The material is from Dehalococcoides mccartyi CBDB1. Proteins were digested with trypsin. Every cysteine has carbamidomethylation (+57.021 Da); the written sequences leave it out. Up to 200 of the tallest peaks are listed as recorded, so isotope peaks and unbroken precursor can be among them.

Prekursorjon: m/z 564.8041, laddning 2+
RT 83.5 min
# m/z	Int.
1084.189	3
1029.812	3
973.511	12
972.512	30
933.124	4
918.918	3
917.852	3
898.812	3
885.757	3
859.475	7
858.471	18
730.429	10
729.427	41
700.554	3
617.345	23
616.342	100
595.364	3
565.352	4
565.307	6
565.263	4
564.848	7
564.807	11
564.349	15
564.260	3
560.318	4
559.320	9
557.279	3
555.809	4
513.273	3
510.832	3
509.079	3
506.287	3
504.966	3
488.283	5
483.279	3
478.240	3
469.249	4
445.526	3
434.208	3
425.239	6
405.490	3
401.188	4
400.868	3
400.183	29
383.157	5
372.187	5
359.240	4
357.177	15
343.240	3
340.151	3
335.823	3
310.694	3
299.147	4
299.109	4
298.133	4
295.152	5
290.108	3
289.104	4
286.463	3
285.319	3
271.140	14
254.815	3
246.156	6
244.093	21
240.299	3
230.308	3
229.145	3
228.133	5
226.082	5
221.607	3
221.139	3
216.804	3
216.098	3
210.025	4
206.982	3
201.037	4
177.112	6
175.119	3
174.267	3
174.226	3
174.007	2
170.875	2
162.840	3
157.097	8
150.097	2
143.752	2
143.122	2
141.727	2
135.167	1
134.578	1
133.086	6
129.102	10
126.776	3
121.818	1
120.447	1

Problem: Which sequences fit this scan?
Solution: (+43.01)-INELGAEIAR 85%

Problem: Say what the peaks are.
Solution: a1+ (129.102), b1+ (157.097), y1+ (175.119), internal NE-CO (216.098), internal NE-H2O (226.082), internal NE (244.093), y2+ (246.156), b2+ (271.140), internal NEL (357.177), y3+ (359.240), a3+ (372.187), b3-NH3+ (383.157), b3+ (400.183), b3+ isotope (401.188), y4+ (488.283), b4+ (513.273), y5+ (559.320), y5+ isotope (560.318), prec++ (564.807), prec++ isotope (565.307), y6+ (616.342), y6+ isotope (617.345), y7+ (729.427), y7+ isotope (730.429), y8+ (858.471), y8+ isotope (859.475), y9+ (972.512), y9+ isotope (973.511)

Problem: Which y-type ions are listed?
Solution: y1, y2, y3, y4, y5, y6, y7, y8 and y9.

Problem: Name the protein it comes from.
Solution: Tubulin-like protein CetZ (cetZ, A0A916NUN7), residues 77 to 86.

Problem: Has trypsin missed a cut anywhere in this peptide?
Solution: It has none.